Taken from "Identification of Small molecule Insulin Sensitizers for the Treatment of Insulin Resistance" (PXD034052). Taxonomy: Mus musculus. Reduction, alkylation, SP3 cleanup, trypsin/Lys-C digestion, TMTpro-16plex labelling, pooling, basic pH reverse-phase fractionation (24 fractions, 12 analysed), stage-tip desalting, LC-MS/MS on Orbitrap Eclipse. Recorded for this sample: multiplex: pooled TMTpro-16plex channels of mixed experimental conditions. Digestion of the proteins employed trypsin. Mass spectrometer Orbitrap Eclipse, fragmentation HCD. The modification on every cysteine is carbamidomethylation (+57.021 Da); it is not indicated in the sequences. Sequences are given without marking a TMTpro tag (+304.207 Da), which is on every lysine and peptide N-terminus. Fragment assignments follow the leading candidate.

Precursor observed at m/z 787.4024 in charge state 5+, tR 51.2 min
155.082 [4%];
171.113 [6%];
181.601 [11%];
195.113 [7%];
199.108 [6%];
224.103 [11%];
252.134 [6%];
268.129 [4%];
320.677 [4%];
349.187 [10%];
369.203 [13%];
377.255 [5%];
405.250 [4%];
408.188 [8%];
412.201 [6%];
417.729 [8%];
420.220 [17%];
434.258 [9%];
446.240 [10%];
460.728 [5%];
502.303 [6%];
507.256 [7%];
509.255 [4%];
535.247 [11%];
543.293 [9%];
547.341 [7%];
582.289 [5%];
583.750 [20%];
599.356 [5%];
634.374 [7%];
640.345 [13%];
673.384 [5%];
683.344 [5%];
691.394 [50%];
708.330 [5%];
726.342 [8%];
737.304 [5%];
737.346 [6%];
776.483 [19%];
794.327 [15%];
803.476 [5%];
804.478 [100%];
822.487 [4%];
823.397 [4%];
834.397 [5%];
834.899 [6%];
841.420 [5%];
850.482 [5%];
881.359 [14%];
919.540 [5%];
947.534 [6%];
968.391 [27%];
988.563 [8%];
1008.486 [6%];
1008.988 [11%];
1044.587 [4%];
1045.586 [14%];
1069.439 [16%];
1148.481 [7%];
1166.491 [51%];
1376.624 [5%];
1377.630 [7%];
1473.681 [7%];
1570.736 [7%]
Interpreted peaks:
mz,ion
804.478,b(5)
1166.491,y(12)
691.394,b(4)
968.391,y(10)
583.750,y(12)^2
776.483,a(5)
420.220,y(4)
1069.439,y(11)
794.327,y(8)
1045.586,b(8)
881.359,y(9)
1008.988,y(21)^2 13C
535.247,y(5)
349.187,GPPP internal
446.240,PPPPG internal
543.293,PPPPPG internal
434.258,b(1)
988.563,b(7)
195.113,PP internal
547.341,b(2)
1148.481,y(12)-18
1377.630,y(14) 13C
634.374,b(3)
1473.681,y(15)
1570.736,y(16)
252.134,GPP internal
171.113,GL internal
502.303,PPPPI internal
834.899,y(17)^2 13C
199.108,PT internal
1008.486,y(21)^2
737.346,y(15)^2
599.356,PPPPPI internal
1376.624,y(14)
737.304,y(7)
673.384,b(4)-18
834.397,y(17)^2
405.250,PPPI internal
155.082,GP internal
268.129,y(5)^2
Best hit: ELSGLPSGPSVGSGPPPPPPGPPPPPIPTSSGSDDSASR [0.99]
PTMs: only the fixed ones
Molecular formula: C166[13C]7H271N43[15N]2O59
Calculated mass: 3931.9764 Da
Explained intensity: 77%
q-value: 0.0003
Organism: Mus musculus